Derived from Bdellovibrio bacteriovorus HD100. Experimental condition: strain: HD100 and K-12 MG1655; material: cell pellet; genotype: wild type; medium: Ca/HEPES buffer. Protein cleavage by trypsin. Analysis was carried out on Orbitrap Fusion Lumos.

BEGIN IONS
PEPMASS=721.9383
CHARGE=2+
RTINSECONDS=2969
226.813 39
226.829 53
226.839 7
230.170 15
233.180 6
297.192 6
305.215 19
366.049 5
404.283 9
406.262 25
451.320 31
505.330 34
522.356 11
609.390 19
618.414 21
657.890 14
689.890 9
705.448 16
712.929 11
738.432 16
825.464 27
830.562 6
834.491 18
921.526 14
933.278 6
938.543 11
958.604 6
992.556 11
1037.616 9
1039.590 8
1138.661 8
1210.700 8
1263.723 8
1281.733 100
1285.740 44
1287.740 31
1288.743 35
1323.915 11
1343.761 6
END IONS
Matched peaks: 305.215 whole tag, 406.262 b1, 451.320 y1, 505.330 b2, 522.356 y2, 609.390 y3, 618.414 b3, 705.448 b4, 712.929 precursor-H2O(2+), 738.432 y4, 825.464 y5, 834.491 b5, 921.526 b6, 938.543 y6, 992.556 b7, 1037.616 y7
Ranking:
#1 [TMTpro]-TVISESAK[TMTpro] (prob. 99%)
Mods: a TMTpro tag on the N-terminus and a TMTpro tag on K8; Molecular formula: C51[13C]14H113N11[15N]4O20; Calculated mass: 1441.8637 Da; Error: -1.2 ppm; Matched intensity: 40%; Bonds covered: 7 of 7; Protein: Soluble lytic murein transglycosylase (Bd2462, Q6MKD7); Residues: 98-105; Organism: Bdellovibrio bacteriovorus; Order not shown by the fragments: none